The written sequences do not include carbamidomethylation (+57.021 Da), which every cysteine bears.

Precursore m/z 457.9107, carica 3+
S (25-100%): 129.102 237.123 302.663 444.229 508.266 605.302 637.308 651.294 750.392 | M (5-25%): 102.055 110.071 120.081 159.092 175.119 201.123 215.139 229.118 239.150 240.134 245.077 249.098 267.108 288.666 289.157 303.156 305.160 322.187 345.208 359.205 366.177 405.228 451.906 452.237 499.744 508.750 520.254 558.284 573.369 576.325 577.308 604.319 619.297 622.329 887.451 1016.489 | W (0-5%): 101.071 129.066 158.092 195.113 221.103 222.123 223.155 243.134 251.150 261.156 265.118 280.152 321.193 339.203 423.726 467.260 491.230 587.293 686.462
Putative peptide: QKVEHIEWFR
Conf.: very high
Monoisotopic mass: 1370.7095 Da
Mass error: +0.5 ppm
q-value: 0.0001
From protein: Small ribosomal subunit protein mS31 (MRPS31, Q92665)
Measured neutral mass: 1370.710 Da
Assignments: 101.071 a1 | 102.055 imm E | 110.071 imm H | 120.081 b2-H2O 2+ | 158.092 y1-NH3 | 159.092 imm W | 175.119 y1 | 201.123 internal-VE-CO | 215.139 internal-IE-CO | 223.155 internal-HI-CO | 229.118 internal-VE | 239.150 b2-H2O | 240.134 b2-NH3 | 243.134 internal-IE | 249.098 internal-EH-H2O | 251.150 internal-HI | 267.108 internal-EH | 302.663 b5-H2O 2+ | 303.156 b5-NH3 2+ | 305.160 y2-NH3 | 322.187 y2 | 339.203 b3-NH3 | 359.205 b6-H2O 2+ | 366.177 internal-VEH | 423.726 b7-H2O 2+ | 444.229 y6 2+ | 451.906 prec-H2O 3+ | 452.237 prec-NH3 3+ | 467.260 b4-H2O | 499.744 y7-H2O 2+ | 508.266 y3 | 508.750 y7 2+ | 558.284 y8 2+ | 604.319 b5-H2O | 605.302 b5-NH3 | 619.297 y4-H2O | 622.329 b5 | 637.308 y4 | 750.392 y5 | 887.451 y6 | 1016.489 y7

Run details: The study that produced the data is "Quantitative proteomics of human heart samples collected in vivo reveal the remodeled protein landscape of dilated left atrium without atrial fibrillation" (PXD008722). In terms of species, the sample is from Homo sapiens. Recorded for this sample: material: right atrium biopsy; clinical group: mitral valve regurgitation; fraction: 7. Proteolytic enzyme: trypsin. Setup: Q Exactive, HCD.